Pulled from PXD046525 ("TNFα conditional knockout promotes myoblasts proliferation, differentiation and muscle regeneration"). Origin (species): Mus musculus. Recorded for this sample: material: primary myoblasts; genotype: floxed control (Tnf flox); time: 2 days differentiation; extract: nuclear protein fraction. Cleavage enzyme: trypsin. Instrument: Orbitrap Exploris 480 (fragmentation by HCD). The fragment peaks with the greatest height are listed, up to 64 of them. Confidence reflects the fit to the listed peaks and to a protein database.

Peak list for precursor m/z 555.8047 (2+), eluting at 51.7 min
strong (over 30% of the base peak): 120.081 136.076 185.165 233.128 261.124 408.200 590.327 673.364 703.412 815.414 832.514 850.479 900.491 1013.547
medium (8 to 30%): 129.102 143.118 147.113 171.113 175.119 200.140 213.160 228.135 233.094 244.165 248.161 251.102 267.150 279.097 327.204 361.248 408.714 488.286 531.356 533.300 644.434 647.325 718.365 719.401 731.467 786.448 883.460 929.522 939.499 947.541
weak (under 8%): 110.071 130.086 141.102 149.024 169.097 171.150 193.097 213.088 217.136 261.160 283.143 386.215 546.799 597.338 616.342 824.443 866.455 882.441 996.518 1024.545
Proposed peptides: {"YDTSLGLLTK": 0.99}
Chemical formula: C50H83N11O17; Monoisotopic mass: 1109.5968 Da; Precursor mass error: -1.8 ppm; Matched intensity: 22%; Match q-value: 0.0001; Measured neutral mass: 1109.595 Da; Stretches of unproven order: G6-L7
Peak identities:
129.102,y1-H2O
130.086,y1-NH3
136.076,imm. Y
147.113,y1
248.161,y2
251.102,a2
279.097,b2
361.248,y3
531.356,y5
546.799,precursor-H2O 2+
644.434,y6
731.467,y7
832.514,y8
929.522,y9-H2O
947.541,y9